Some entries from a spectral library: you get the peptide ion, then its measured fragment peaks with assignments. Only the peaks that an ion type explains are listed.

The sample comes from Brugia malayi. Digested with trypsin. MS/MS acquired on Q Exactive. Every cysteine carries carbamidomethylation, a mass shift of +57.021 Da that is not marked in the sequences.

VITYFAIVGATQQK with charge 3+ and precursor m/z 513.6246
101.071 13 imm Q
120.081 28 imm F
129.066 9 internal GA
129.102 22 y1-H2O
130.086 5 y1-NH3
136.076 25 imm Y
147.113 8 y1
157.097 9 internal VG
185.165 48 a2
212.102 12 internal TQ-H2O
213.160 18 b2
219.112 14 internal FA
230.113 15 internal TQ
237.123 39 internal TY-CO
257.161 10 y2-H2O
258.145 16 y2-NH3
265.118 27 internal TY
275.171 10 y2
283.143 10 internal YF-CO
296.196 9 b3-H2O
311.138 9 internal YF
314.207 8 b3
340.161 8 internal TQQ-H2O
358.171 6 internal TQQ
366.205 20 y7²⁺
382.175 8 internal YFA
385.219 7 y3-H2O
386.203 12 y3-NH3
412.186 23 internal TYF
431.264 6 internal FAIV
483.223 17 internal TYFA
504.277 22 y4
575.314 16 y5
615.308 6 y6-NH3
632.335 100 y6
677.364 14 b6-H2O
695.375 25 b6
731.404 39 y7
790.449 6 b7-H2O
808.462 8 b7
844.490 8 y8
1062.588 5 y10
Confidence in the match: high

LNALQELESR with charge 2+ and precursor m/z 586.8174
101.071 22 imm Q
102.055 16 imm E
158.092 27 y1-NH3
175.118 30 y1
186.087 16 internal NA
200.138 13 a2
211.107 24 b2-NH3
228.133 100 b2
242.149 7 internal LQ
258.107 12 internal QE
262.150 36 y2
282.143 11 b3-NH3
299.170 67 b3
371.191 9 internal LQE
391.193 10 y3
412.253 7 b4
504.275 26 y4
633.317 37 y5
743.363 9 y6-H2O
744.351 20 y6-NH3
761.375 79 y6
874.459 44 y7
945.496 57 y8
1059.543 19 y9
Confidence in the match: high

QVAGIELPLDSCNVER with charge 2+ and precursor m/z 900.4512
101.071 12 a1
112.087 4 imm R-NH3
129.065 8 internal AG
133.042 4 imm C(cam)
143.117 16 internal VA-CO
171.112 11 internal VA
175.118 30 y1
183.148 13 internal LP-CO
200.138 53 a2
210.123 14 b2-H2O
211.107 5 b2-NH3
211.144 4 internal LP
215.138 5 internal IE-CO
228.133 25 b2
242.148 13 internal AGI
243.133 10 internal IE
248.068 8 internal SC
275.079 6 internal CN
281.159 7 b3-H2O
282.143 27 b3-NH3
299.170 11 b3
300.153 6 internal GIE
304.159 5 y2
326.169 15 internal PLD
338.180 13 b4-H2O
339.165 16 b4-NH3
356.191 9 b4
362.112 4 internal SCN
371.190 11 internal AGIE
403.226 4 y3
441.278 7 a5
452.248 14 b5-NH3
469.273 8 b5
500.243 4 y4-NH3
517.271 5 y4
545.247 4 y9²⁺
580.305 6 b6-H2O
581.287 11 b6-NH3
598.316 11 b6
711.400 13 b7
764.331 33 y6
786.880 5 y14²⁺
879.360 10 y7
891.441 25 prec-H2O²⁺
992.440 4 y8
1072.468 4 y9-NH3
1089.493 100 y9
1202.573 19 y10
1313.602 5 y11-H2O
1331.619 30 y11
1501.721 16 y13
1572.761 19 y14
Confidence in the match: high

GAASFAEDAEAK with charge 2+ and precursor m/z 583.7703
101.071 58 a2
120.081 70 imm F
129.066 100 b2
129.102 27 y1-H2O
130.086 25 y1-NH3
131.081 12 internal AS-CO
147.113 28 y1
159.076 19 internal AS
173.092 13 internal AE-CO
187.071 13 internal DA
200.103 34 b3
201.087 19 internal AE
201.122 17 y2-NH3
207.113 39 internal SF-CO
218.150 36 y2
235.107 10 internal SF
287.135 17 b4
316.114 44 internal AED
329.181 18 y3-H2O
418.228 16 y4
533.255 18 y5
733.334 42 y7
880.401 16 y8
967.435 25 y9
Confidence in the match: high